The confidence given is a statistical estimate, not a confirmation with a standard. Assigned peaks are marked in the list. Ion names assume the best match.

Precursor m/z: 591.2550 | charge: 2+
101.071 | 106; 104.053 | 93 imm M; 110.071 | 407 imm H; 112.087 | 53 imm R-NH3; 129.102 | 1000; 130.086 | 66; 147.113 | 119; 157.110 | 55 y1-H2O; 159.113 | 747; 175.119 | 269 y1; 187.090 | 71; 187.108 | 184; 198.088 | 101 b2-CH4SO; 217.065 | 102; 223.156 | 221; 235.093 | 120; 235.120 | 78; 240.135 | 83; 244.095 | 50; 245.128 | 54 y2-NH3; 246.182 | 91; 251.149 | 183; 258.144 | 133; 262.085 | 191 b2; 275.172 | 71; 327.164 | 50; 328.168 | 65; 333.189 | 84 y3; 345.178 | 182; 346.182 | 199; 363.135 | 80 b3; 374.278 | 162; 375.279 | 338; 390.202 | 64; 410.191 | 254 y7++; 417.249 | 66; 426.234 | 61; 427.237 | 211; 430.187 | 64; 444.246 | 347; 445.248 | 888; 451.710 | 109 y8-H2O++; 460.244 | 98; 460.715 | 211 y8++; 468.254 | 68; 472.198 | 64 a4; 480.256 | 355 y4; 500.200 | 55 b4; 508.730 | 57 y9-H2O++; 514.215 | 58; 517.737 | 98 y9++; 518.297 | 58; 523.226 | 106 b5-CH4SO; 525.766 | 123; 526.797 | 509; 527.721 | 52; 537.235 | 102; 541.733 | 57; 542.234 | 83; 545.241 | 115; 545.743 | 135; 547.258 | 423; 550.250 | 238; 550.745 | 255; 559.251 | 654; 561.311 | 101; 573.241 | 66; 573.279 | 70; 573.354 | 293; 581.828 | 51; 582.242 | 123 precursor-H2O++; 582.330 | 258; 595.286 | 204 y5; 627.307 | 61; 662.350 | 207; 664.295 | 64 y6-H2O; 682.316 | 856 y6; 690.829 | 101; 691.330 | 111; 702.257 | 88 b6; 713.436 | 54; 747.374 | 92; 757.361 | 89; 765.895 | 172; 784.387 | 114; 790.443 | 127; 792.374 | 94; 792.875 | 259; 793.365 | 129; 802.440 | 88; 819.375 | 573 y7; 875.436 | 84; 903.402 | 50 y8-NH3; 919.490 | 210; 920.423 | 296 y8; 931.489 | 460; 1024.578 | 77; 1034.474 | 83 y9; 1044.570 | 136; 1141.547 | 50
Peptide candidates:
1. M(ox)NTHSDFASR (very strong, 99%)
Modifications: oxidation on M1; Molecular formula: C47H72N16O18S; Calculated monoisotopic mass: 1180.4931 Da; Explained intensity: 28%; Cleavages seen: 8 of 9; Organism: Akkermansia muciniphila; Precursor neutral mass: 1180.495 Da
Likely co-fragmented peptide: HIEKDAALER [z=2] - 251.149 = b2 | 417.249 = y3 | 802.440 = y7 | 931.489 = y8 | 1044.570 = y9

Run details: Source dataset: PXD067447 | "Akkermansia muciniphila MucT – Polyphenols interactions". The sample comes from Akkermansia muciniphila ATCC BAA-835. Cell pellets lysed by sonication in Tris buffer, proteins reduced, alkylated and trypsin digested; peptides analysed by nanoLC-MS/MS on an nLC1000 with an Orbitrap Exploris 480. Sample conditions: strain: MucT (ATCC BAA-835); material: cells; medium: basal medium; treatment: vehicle control; time: 12 h. The proteins underwent trypsin digestion. Acquired on Orbitrap Exploris 480 with HCD.